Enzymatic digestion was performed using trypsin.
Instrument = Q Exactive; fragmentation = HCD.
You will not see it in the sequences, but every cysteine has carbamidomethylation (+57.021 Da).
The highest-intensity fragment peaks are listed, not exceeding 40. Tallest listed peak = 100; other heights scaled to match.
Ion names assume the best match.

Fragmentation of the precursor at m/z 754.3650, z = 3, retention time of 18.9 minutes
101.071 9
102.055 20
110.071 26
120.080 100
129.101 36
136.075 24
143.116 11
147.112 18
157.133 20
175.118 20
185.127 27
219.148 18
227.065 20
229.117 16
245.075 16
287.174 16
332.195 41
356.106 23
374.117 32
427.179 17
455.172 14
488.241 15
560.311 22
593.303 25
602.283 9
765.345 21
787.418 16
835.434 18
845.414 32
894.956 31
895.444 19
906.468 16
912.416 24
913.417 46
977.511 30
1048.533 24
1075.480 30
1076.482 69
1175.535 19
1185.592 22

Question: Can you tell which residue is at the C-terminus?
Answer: Arginine [R].

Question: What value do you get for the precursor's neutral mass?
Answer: Subtract 1.00728 from the m/z and multiply the result by 3: 2260.073 Da.

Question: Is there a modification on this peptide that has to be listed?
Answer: Yes, the following: deamidation on Q8.

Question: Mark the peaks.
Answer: 101.071 is Imm-Q, 102.055 is a1, 110.071 is Imm-H, 120.080 is Imm-F, 157.133 is internal AL-CO, 175.118 is y1, 185.127 is internal AL, 227.065 is b2-H2O, 229.117 is internal EV, 245.075 is b2, 356.106 is b3-H2O, 374.117 is b3, 455.172 is b4-H2O, 560.311 is y6, 593.303 is y12++, 835.434 is y8, 845.414 is y16++, 894.956 is y17++, 906.468 is y9, 977.511 is y10, 1048.533 is y11, 1076.482 is b9, 1185.592 is y12

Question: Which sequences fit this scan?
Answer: EDEVVFDQ[Deamidated]LHAAAFQGSALGR - 95%

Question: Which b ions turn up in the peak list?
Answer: b2, b3 and b9.

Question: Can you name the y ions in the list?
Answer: y1, y6, y8, y9, y10, y11, y12, y16 and y17.